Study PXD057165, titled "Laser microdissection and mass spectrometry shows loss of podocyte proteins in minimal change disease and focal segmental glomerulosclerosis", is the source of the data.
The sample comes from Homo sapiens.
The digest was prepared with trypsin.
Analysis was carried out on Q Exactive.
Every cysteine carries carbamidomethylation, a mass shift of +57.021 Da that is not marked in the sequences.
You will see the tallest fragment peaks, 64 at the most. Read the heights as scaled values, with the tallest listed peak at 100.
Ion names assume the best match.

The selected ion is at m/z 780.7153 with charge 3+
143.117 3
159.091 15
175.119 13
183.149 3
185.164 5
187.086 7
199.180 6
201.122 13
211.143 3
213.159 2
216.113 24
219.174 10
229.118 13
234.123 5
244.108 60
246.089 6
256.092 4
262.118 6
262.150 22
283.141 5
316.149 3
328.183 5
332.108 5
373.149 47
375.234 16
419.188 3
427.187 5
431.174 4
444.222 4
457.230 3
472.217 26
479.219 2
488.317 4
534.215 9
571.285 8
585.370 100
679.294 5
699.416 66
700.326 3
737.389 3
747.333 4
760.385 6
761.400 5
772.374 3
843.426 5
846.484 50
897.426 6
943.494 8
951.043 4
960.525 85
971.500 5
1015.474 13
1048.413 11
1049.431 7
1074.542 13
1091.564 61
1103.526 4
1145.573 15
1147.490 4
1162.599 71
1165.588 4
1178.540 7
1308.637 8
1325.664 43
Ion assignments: y_1 at 175.119, y_2 at 262.150, y_3 at 375.234, y_4 at 488.317, y_5 at 585.370, y_6 at 699.416, y_7 at 846.484, y_8 at 960.525, y_9 at 1091.564, y_10 at 1162.599, y_11 at 1325.664, b_2 at 244.108, b_3 at 373.149, b_4 at 472.217, b_5 at 571.285, b_6 at 700.326, b_9 at 1015.474, b_10 at 1178.540, y_8-NH3 at 943.494, y_9-NH3 at 1074.542, y_10-NH3 at 1145.573, y_11-NH3 at 1308.637, a_2 at 216.113, a_4 at 444.222, int(PI-CO) at 183.149, int(IS) at 201.122, int(PI) at 211.143, int(EV) at 229.118, int(NF-CO) at 234.123, int(MN) at 246.089, int(NF) at 262.118, int(VES) at 316.149, int(EVV) at 328.183, int(ESD) at 332.108, int(VESD) at 431.174, int(EVVE) at 457.230, Imm-W at 159.091
Candidates, best first:
1) GWEVVESDLYAMNFNPIISR 0.99
Modifications: none; Formula: C106H158N26O32S; Precursor mass error: -0.7 ppm; Explained intensity: 86%; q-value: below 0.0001; Measured neutral mass: 2339.124 Da; Stretches of unproven order: G1-W2, S7-L9